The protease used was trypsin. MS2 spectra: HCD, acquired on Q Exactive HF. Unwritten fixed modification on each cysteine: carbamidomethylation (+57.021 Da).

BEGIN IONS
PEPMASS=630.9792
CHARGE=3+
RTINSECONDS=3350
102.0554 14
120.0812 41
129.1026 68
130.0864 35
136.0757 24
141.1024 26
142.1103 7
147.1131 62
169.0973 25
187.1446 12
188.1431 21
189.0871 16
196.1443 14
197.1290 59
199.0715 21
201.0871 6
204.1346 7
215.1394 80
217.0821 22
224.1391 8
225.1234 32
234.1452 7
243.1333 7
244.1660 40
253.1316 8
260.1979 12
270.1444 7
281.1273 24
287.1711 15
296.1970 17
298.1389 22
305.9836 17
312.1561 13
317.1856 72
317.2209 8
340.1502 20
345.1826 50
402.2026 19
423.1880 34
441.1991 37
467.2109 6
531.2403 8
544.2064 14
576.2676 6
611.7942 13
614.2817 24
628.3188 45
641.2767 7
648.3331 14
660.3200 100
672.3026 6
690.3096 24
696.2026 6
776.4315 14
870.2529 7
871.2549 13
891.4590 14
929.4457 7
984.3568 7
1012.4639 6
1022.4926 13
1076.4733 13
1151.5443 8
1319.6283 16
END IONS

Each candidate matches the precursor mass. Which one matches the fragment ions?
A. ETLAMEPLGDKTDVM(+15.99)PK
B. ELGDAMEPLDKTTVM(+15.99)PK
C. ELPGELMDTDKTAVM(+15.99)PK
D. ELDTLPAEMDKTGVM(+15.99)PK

(D)
How many b and y ions does each candidate match? 2 for A, 3 for B, 3 for C and 12 for D.

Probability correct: 0.99
Peak assignments:
102.0554: a(1)
129.1026: y(1)-H2O
130.0864: y(1)-NH3
147.1131: y(1)
215.1394: a(2)
225.1234: b(2)-H2O
243.1333: b(2)
244.1660: y(2)
287.1711: internal-KTG
298.1389: internal-PAE
340.1502: b(3)-H2O
441.1991: b(4)-H2O
544.2064: internal-PAEMD
576.2676: y(10)^2
611.7942: y(11)^2
628.3188: y(12)-CH4SO^2
648.3331: y(6)
660.3200: y(12)^2
672.3026: internal-PAEMDK
776.4315: y(7)
891.4590: y(8)
1022.4926: y(9)
1151.5443: y(10)
1319.6283: y(12)